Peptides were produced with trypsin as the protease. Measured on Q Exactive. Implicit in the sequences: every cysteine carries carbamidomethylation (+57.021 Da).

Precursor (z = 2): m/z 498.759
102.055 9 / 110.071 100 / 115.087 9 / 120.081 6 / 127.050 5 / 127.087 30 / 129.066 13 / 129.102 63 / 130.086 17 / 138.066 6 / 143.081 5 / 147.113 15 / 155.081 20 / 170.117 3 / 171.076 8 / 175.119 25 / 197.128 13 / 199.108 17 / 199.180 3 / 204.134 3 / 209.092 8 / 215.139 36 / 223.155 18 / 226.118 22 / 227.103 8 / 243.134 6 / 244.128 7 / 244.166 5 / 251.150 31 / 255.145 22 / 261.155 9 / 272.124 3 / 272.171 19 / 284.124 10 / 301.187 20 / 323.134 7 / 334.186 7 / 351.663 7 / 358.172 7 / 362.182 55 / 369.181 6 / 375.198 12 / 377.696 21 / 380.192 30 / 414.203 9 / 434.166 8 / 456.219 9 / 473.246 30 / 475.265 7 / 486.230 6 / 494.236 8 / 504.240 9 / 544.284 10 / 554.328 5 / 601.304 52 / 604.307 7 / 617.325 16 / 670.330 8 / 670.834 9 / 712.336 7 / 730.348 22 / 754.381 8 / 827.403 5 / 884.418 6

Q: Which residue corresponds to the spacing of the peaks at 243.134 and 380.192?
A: Peak-to-peak difference 137.058; matches histidine (H), residue mass 137.059.

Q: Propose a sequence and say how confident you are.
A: EIHLENNK [99%]

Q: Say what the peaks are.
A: 102.055 = a1; 110.071 = imm H; 129.102 = y1-18; 130.086 = y1-17; 147.113 = y1; 215.139 = a2; 243.134 = b2; 244.128 = y2-17; 261.155 = y2; 358.172 = y3-17; 362.182 = b3-18; 369.181 = y6-17(2+); 375.198 = y3; 377.696 = y6(2+); 380.192 = b3; 475.265 = b4-18; 486.230 = y4-18; 494.236 = internal HLEN; 504.240 = y4; 604.307 = b5-18; 617.325 = y5; 754.381 = y6

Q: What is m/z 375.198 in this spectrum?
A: Peak at m/z 375.198, assigned y3: the last 3 residues (NNK), charge 1+.

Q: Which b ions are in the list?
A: b2 and b3.